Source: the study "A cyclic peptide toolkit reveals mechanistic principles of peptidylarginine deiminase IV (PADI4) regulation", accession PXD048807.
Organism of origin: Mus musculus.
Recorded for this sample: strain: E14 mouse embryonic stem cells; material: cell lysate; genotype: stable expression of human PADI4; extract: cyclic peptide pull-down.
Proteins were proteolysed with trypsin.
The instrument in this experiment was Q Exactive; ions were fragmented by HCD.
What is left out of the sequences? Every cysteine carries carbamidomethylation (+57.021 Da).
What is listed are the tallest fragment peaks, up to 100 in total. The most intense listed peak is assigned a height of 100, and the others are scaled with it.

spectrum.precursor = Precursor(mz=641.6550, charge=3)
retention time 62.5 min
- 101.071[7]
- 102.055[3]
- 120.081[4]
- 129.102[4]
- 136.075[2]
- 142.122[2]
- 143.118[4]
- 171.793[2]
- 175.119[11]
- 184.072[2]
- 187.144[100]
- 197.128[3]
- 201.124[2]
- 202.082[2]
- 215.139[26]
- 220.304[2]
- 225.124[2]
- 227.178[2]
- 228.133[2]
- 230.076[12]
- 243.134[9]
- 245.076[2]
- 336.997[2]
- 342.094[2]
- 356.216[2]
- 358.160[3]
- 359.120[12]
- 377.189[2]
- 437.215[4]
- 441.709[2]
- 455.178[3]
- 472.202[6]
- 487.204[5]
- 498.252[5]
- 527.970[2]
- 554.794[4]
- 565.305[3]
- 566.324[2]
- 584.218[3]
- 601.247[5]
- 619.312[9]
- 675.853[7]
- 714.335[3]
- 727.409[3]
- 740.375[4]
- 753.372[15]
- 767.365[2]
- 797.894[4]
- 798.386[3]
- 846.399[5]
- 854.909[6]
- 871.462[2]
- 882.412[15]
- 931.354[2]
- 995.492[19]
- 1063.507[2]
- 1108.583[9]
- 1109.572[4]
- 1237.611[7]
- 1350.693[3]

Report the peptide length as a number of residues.
It has 16 residues.

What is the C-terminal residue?
It is arginine (R).

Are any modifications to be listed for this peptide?
No, there is none to report.

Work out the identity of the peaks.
{"175.119": "y(1)", "437.215": "y(3)", "565.305": "y(4)", "753.372": "y(6)", "377.189": "y(6)²⁺", "882.412": "y(7)", "441.709": "y(7)²⁺", "995.492": "y(8)", "498.252": "y(8)²⁺", "1108.583": "y(9)", "554.794": "y(9)²⁺", "1237.611": "y(10)", "619.312": "y(10)²⁺", "1350.693": "y(11)", "675.853": "y(11)²⁺", "740.375": "y(12)²⁺", "797.894": "y(13)²⁺", "854.909": "y(14)²⁺", "215.139": "b(2)", "846.399": "y(14)-NH3²⁺", "197.128": "b(2)-H2O", "187.144": "a(2)", "202.082": "int. ND-CO", "225.124": "int. EL-H2O", "228.133": "int. LN", "230.076": "int. ND", "243.134": "int. EL", "245.076": "int. DE", "356.216": "int. LEI", "358.160": "int. DEL", "359.120": "int. NDE", "472.202": "int. LNDE", "487.204": "int. DELE", "102.055": "imm. E", "120.081": "imm. F"}

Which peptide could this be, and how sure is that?
TLNDELEIIEGMKFDR
Confidence in the match: secure, 99%

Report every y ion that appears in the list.
y1, y3, y4, y6, y7, y8, y9, y10, y11, y12, y13 and y14.

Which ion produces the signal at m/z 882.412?
The peak at m/z 882.412 belongs to y(7), i.e. the last 7 residues (EGMKFDR), charge 1+.

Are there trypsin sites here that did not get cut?
1; cleavage was missed after K13.

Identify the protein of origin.
60 kDa heat shock protein, mitochondrial (Hspd1, P63038), residues 206 to 221.